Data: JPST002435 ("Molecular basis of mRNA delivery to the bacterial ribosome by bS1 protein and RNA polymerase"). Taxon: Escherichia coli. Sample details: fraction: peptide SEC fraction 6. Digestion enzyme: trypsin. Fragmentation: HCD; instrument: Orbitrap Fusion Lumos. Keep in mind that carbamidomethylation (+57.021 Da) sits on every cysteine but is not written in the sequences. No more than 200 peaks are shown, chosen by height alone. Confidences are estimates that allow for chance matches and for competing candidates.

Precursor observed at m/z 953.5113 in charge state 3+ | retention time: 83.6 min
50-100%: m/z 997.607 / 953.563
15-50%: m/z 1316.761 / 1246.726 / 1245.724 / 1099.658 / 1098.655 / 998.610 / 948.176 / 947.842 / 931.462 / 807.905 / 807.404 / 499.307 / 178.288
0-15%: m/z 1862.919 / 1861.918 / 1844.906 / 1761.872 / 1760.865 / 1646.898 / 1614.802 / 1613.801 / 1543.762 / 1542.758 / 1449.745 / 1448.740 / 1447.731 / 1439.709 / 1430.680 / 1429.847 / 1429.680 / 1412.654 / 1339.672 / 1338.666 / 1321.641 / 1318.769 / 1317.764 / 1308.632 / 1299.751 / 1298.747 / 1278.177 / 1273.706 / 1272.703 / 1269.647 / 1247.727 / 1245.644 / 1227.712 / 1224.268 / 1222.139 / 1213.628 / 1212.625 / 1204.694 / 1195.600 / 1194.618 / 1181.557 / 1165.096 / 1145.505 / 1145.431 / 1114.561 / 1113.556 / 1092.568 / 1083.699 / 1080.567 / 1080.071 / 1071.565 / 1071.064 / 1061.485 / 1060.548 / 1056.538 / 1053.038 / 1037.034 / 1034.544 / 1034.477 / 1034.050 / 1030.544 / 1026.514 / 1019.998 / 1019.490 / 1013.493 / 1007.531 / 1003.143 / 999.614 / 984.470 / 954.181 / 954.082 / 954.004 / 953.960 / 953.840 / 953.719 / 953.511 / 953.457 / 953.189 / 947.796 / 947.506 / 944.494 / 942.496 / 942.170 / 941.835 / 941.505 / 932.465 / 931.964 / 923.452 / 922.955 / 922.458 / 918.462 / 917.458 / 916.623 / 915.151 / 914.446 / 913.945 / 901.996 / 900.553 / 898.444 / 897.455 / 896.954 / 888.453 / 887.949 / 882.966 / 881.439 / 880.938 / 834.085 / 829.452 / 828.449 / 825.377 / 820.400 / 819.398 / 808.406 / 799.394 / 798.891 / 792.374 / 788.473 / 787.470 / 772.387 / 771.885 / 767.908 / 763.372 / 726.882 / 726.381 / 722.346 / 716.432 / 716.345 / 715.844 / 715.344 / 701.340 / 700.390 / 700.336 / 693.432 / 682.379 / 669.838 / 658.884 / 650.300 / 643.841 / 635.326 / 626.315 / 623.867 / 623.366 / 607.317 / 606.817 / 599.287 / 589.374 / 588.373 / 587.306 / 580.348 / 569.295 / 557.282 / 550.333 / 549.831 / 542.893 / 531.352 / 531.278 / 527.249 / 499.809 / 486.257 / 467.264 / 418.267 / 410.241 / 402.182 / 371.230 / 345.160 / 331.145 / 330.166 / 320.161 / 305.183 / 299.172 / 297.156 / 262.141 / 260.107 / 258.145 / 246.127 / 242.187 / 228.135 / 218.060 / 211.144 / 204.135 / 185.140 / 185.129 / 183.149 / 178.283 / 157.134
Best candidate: SGLLDTLQNNGVGCIAFTPLAQGLLTGK
Reliability: 99%
Modified residues: only the fixed ones
Molecular formula: C125H208N34O40S
Precursor mass error: +3.9 ppm
Explained intensity: 56%
Bond coverage: 23 of 27
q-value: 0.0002
Source protein: L-glyceraldehyde 3-phosphate reductase (gpr, Q8X529)
Taxon: Escherichia coli
Observed mass: 2857.512 Da
Order not fixed by the main ion series: S1-L3, G27-K28
Assignments: 157.134 -> internal IA-CO; 183.149 -> internal PL-CO; 185.129 -> internal IA; 204.135 -> y2; 211.144 -> internal PL; 218.060 -> internal GC; 258.145 -> b3; 299.172 -> internal QGL; 305.183 -> y3; 320.161 -> internal AFT; 330.166 -> internal LDT; 331.145 -> internal GCI; 345.160 -> internal CIA; 371.230 -> b4; 402.182 -> internal GCIA; 410.241 -> internal PLAQ; 418.267 -> y4; 467.264 -> internal PLAQG; 486.257 -> b5; 499.307 -> y10^2; 499.809 -> y10^2+i; 531.352 -> y5; 549.831 -> y11^2; 550.333 -> y11^2+i; 569.295 -> b6-H2O; 580.348 -> internal PLAQGL; 587.306 -> b6; 588.373 -> y6; 589.374 -> y6+i; 623.366 -> y12^2; 623.867 -> y12^2+i; 658.884 -> y13^2; 682.379 -> b7-H2O; 700.390 -> b7; 716.432 -> y7; 787.470 -> y8; 788.473 -> y8+i; 828.449 -> b8; 829.452 -> b8+i; 900.553 -> y9; 901.996 -> y18^2; 947.506 -> parent-H2O^3; 947.842 -> parent-H2O^3+i; 948.176 -> parent-H2O^3+2i; 953.511 -> parent^3; 953.840 -> parent^3+i; 997.607 -> y10; 998.610 -> y10+i; 999.614 -> y10+2i; 1007.531 -> y20-NH3^2; 1056.538 -> b10; 1071.064 -> y21-H2O^2; 1071.565 -> y21-H2O^2+i; 1080.071 -> y21^2; 1080.567 -> y21^2+i; 1098.655 -> y11; 1099.658 -> y11+i; 1113.556 -> b11; 1114.561 -> b11+i; 1194.618 -> b12-H2O; 1195.600 -> b12-NH3; 1212.625 -> b12; 1213.628 -> b12+i; 1227.712 -> y12-H2O; 1245.724 -> y12; 1246.726 -> y12+i; 1247.727 -> y12+2i; 1269.647 -> b13; 1298.747 -> y13-H2O; 1299.751 -> y13-H2O+i; 1316.761 -> y13; 1317.764 -> y13+i; 1318.769 -> y13+2i; 1412.654 -> b14-NH3; 1429.680 -> b14; 1429.847 -> y14; 1430.680 -> b14+i; 1542.758 -> b15; 1543.762 -> b15+i; 1613.801 -> b16; 1614.802 -> b16+i; 1646.898 -> y16; 1760.865 -> b17; 1761.872 -> b17+i; 1844.906 -> b18-NH3; 1861.918 -> b18; 1862.919 -> b18+i